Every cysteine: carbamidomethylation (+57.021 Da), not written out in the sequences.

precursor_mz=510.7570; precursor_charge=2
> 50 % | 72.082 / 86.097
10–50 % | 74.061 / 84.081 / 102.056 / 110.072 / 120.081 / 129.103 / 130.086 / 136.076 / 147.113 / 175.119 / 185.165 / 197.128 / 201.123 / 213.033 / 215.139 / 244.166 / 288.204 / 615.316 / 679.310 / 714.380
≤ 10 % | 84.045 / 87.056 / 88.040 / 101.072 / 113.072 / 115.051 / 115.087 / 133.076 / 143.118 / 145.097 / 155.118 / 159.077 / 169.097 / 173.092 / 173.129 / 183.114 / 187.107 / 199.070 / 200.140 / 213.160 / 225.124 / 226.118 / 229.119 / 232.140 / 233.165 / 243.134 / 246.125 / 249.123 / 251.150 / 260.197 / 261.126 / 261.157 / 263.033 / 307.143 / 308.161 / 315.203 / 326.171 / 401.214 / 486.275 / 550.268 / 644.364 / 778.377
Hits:
- ELVEM(+15.99)DIR, confident
PTMs: oxidation on M5
Calculated monoisotopic mass: 1019.4957 Da
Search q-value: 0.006
Neutral mass: 1019.499 Da
Residues whose order the peaks leave open: E1-L2, M5-D6
Fragment annotation: 175.12 -> y1; 288.20 -> y2; 550.27 -> y4; 679.31 -> y5; 778.38 -> y6; 243.13 -> b2; 714.38 -> y6-CH4SO; 225.12 -> b2-H2O; 102.06 -> a1; 215.14 -> a2; 72.08 -> imm V; 84.05 -> imm E-H2O; 86.10 -> imm L/I; 88.04 -> imm D

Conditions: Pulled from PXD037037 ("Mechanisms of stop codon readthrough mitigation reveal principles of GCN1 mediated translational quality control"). The study's record names Caenorhabditis elegans and Homo sapiens. The digestion used trypsin. Peptides were fragmented with HCD and the spectra were recorded on Q Exactive HF.